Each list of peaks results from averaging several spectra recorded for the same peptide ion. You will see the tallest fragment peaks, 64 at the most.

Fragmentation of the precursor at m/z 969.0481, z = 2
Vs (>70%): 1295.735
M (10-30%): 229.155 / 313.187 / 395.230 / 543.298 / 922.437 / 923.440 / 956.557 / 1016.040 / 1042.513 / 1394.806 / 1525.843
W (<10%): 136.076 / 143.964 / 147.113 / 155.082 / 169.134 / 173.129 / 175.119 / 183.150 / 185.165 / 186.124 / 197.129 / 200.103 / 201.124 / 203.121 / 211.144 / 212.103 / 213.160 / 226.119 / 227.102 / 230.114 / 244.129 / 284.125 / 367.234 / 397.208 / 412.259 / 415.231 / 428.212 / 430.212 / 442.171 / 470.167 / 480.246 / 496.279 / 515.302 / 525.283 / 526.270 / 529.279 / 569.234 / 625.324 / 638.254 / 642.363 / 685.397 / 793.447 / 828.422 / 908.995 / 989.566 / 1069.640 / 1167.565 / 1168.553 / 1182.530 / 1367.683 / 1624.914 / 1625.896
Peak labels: y1 = 175.119, y6 = 685.397, y9 = 956.557, y10 = 1069.640, y12 = 1295.735, y13 = 1394.806, y14 = 1525.843, y15 = 1624.914, b2 = 200.103, b3 = 313.187, b4 = 412.259, b5 = 543.298, b6 = 642.363, b4-17 = 395.230, b5-18 = 525.283, b5-17 = 526.270, a5 = 515.302, internal VP-28 = 169.134, internal LV-28 = 185.165, internal VP = 197.129, internal QT-18 = 212.103, internal LV = 213.160, internal PQ = 226.119, internal PE = 227.102, internal QT = 230.114, internal PEIG = 397.208, internal TPQT = 428.212, y15 M+1 = 1625.896
Best candidate: QALVMVPEIGLTPQTIAR
Confidence: 0.99
Chemical formula: C86H149N23O25S; Explained intensity: 56%; Cleavages seen: 9 of 17; Order taken from the database: Q1-A2, P7-E8, G10-T12, P13-A17

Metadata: Taxon: Escherichia coli. Tandem mass spectra were obtained by HCD.